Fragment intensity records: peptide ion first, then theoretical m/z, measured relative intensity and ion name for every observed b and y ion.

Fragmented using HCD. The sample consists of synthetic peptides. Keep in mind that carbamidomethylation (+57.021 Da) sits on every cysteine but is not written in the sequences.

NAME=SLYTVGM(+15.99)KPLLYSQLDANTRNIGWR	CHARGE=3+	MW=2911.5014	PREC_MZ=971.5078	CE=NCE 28
175.12 | 7 <y1>
201.12 | 11 <b2>
364.19 | 7 <b3>
465.23 | 14 <b4>
544.29 | 29 <y9 2+>
621.32 | 4 <b6>
765.89 | 7 <y13 2+>
847.42 | 7 <y14 2+>
1009.03 | 100 <y17 2+>
1073.08 | 18 <y18 2+>
1134.59 | 4 <b20 2+>
1146.60 | 11 <y19 2+>
1175.11 | 50 <y20 2+>
1224.64 | 14 <y21 2+>
1275.17 | 14 <y22 2+>
1356.70 | 4 <y23 2+>

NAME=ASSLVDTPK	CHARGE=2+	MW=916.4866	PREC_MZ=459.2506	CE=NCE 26
147.11 | 12 <y1>
159.08 | 31 <b2>
244.17 | 19 <y2>
246.11 | 5 <b3>
280.16 | 2 <y5 2+>
336.70 | 3 <y6 2+>
345.21 | 12 <y3>
359.19 | 5 <b4>
380.22 | 6 <y7 2+>
423.73 | 4 <y8 2+>
458.26 | 1 <b5>
460.24 | 32 <y4>
559.31 | 100 <y5>
672.39 | 44 <y6>
759.42 | 93 <y7>
846.46 | 21 <y8>

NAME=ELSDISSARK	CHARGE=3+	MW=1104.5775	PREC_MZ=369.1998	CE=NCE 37
147.11 | 3 <y1>
231.15 | 3 <y4 2+>
274.66 | 6 <y5 2+>
303.21 | 3 <y2>
331.20 | 3 <y6 2+>
374.25 | 9 <y3>
432.23 | 1 <y8 2+>
461.28 | 32 <y4>
548.32 | 100 <y5>
661.40 | 19 <y6>
776.43 | 5 <y7>
863.46 | 2 <y8>

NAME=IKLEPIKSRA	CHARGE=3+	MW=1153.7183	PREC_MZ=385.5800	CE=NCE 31
231.15 | 4 <y4 2+>
242.19 | 8 <b2>
246.16 | 2 <y2>
287.69 | 2 <y5 2+>
291.19 | 2 <b5 2+>
333.19 | 16 <y3>
336.21 | 100 <y6 2+>
400.73 | 8 <y7 2+>
457.28 | 35 <y8 2+>
461.28 | 43 <y4>
484.31 | 4 <b4>
521.32 | 73 <y9 2+>
574.37 | 12 <y5>
581.37 | 4 <b5>
671.42 | 80 <y6>
800.46 | 21 <y7>
913.55 | 12 <y8>

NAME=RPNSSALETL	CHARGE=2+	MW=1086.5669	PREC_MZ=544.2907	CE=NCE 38
132.10 | 53 <y1>
233.15 | 60 <y2>
254.16 | 5 <b2>
307.16 | 4 <b6 2+>
363.70 | 3 <b7 2+>
368.20 | 2 <b3>
428.22 | 5 <b8 2+>
455.24 | 4 <b4>
478.74 | 2 <b9 2+>
542.27 | 11 <b5>
613.31 | 73 <b6>
726.39 | 77 <b7>
855.43 | 100 <b8>
956.48 | 14 <b9>

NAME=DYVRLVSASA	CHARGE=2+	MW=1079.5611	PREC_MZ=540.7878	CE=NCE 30
177.09 | 100 <y2>
248.12 | 7 <y3>
279.10 | 16 <b2>
324.18 | 3 <b5 2+>
335.16 | 6 <y4>
373.71 | 4 <b6 2+>
378.17 | 2 <b3>
417.23 | 5 <b7 2+>
434.22 | 1 <y5>
452.75 | 2 <b8 2+>
496.26 | 4 <b9 2+>
534.27 | 9 <b4>
647.35 | 16 <b5>
703.41 | 9 <y7>
746.42 | 57 <b6>
802.48 | 17 <y8>
833.45 | 33 <b7>
904.49 | 83 <b8>
991.52 | 15 <b9>

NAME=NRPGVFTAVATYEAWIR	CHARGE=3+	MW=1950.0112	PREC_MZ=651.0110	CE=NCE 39
175.12 | 100 <y1>
271.15 | 10 <b2>
288.20 | 21 <y2>
386.71 | 13 <b7 2+>
422.23 | 13 <b8 2+>
425.23 | 8 <b4>
474.28 | 25 <y3>
524.29 | 39 <b5>
545.32 | 63 <y4>
671.36 | 23 <b6>
674.36 | 42 <y5>
772.41 | 20 <b7>
837.43 | 44 <y6>
843.45 | 76 <b8>
938.47 | 46 <y7>
942.52 | 8 <b9>
1009.51 | 58 <y8>
1013.55 | 11 <b10>
1108.58 | 16 <y9>

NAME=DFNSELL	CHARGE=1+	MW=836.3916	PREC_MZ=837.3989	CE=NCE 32
132.10 | 9 <y1>
245.19 | 16 <y2>
263.10 | 100 <b2>
377.15 | 59 <b3>
464.18 | 48 <b4>
593.22 | 17 <b5>
706.30 | 9 <b6>

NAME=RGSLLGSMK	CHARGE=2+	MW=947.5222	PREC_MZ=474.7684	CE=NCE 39
147.11 | 100 <y1>
264.17 | 3 <b5 2+>
278.15 | 28 <y2>
292.68 | 2 <b6 2+>
301.16 | 8 <b3>
365.19 | 9 <y3>
414.25 | 73 <b4>
422.21 | 12 <y4>
527.33 | 26 <b5>
584.35 | 87 <b6>
671.38 | 97 <b7>
792.43 | 2 <y8>
802.42 | 21 <b8>

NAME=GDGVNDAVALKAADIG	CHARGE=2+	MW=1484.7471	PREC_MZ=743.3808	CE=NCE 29
173.06 | 10 <b2>
189.12 | 36 <y2>
230.08 | 64 <b3>
304.15 | 5 <y3>
329.15 | 34 <b4>
375.19 | 2 <y4>
443.19 | 8 <b5>
446.22 | 5 <y5>
558.22 | 14 <b6>
574.32 | 74 <y6>
591.81 | 2 <b13 2+>
629.25 | 23 <b7>
649.32 | 20 <b14 2+>
687.40 | 40 <y7>
705.86 | 5 <b15 2+>
728.32 | 19 <b8>
758.44 | 100 <y8>
799.36 | 11 <b9>
857.51 | 48 <y9>
912.44 | 15 <b10>
928.55 | 23 <y10>
1040.54 | 2 <b11>
1043.57 | 20 <y11>
1111.57 | 9 <b12>
1157.62 | 46 <y12>
1182.61 | 14 <b13>
1297.64 | 42 <b14>

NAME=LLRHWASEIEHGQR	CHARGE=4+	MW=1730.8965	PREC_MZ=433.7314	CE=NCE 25
175.12 | 6 <y1>
227.18 | 3 <b2>
249.13 | 38 <y4 2+>
260.67 | 20 <b4 2+>
303.18 | 5 <y2>
313.65 | 6 <y5 2+>
353.71 | 33 <b5 2+>
360.20 | 64 <y3>
370.20 | 18 <y6 2+>
383.28 | 15 <b3>
389.23 | 41 <b6 2+>
404.86 | 15 <y10 3+>
432.75 | 9 <b7 2+>
434.72 | 12 <y7 2+>
450.55 | 6 <y11 3+>
458.24 | 19 <b11 3+>
477.25 | 4 <b12 3+>
478.23 | 100 <y8 2+>
497.26 | 75 <y4>
502.58 | 43 <y12 3+>
513.75 | 88 <y9 2+>
519.94 | 2 <b13 3+>
520.34 | 72 <b4>
540.28 | 69 <y13 3+>
553.81 | 24 <b9 2+>
606.79 | 20 <y10 2+>
618.33 | 32 <b10 2+>
626.30 | 21 <y5>
675.32 | 1 <y11 2+>
706.41 | 3 <b5>
739.38 | 9 <y6>
777.45 | 3 <b6>
868.43 | 2 <y7>
955.46 | 3 <y8>
993.53 | 6 <b8>

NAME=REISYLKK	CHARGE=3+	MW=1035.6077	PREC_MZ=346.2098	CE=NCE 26
147.11 | 24 <y1>
194.65 | 5 <y3 2+>
243.64 | 6 <b4 2+>
275.21 | 50 <y2>
276.18 | 17 <y4 2+>
286.15 | 100 <b2>
319.70 | 15 <y5 2+>
388.29 | 51 <y3>
399.24 | 84 <b3>
486.27 | 84 <b4>
551.36 | 43 <y4>
638.39 | 35 <y5>
649.33 | 27 <b5>
762.41 | 5 <b6>

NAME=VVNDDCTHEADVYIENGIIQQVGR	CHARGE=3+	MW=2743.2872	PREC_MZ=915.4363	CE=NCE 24
175.12 | 6 <y1>
199.14 | 11 <b2>
232.14 | 42 <y2>
294.17 | 1 <y5 2+>
313.19 | 3 <b3>
331.21 | 17 <y3>
350.71 | 3 <y6 2+>
428.21 | 2 <b4>
459.27 | 26 <y4>
492.78 | 4 <y9 2+>
543.24 | 1 <b5>
557.30 | 5 <y10 2+>
587.33 | 59 <y5>
613.85 | 5 <y11 2+>
628.75 | 37 <b11 2+>
678.28 | 33 <b12 2+>
695.38 | 4 <y12 2+>
700.41 | 100 <y6>
759.81 | 31 <b13 2+>
813.49 | 19 <y7>
816.35 | 13 <b14 2+>
870.52 | 47 <y8>
880.88 | 11 <b15 2+>
937.90 | 4 <b16 2+>
941.38 | 2 <b8>
966.41 | 49 <b17 2+>
984.56 | 52 <y9>
1022.95 | 9 <b18 2+>
1070.42 | 3 <b9>
1079.49 | 3 <b19 2+>
1113.60 | 50 <y10>
1141.46 | 5 <b10>
1143.52 | 2 <b20 2+>
1159.05 | 2 <y20 2+>
1207.55 | 5 <b21 2+>
1216.56 | 1 <y21 2+>
1226.69 | 17 <y11>
1256.48 | 19 <b11>
1257.08 | 6 <b22 2+>
1273.58 | 10 <y22 2+>
1355.55 | 39 <b12>
1389.75 | 6 <y12>
1518.62 | 26 <b13>
1631.70 | 9 <b14>
1760.74 | 3 <b15>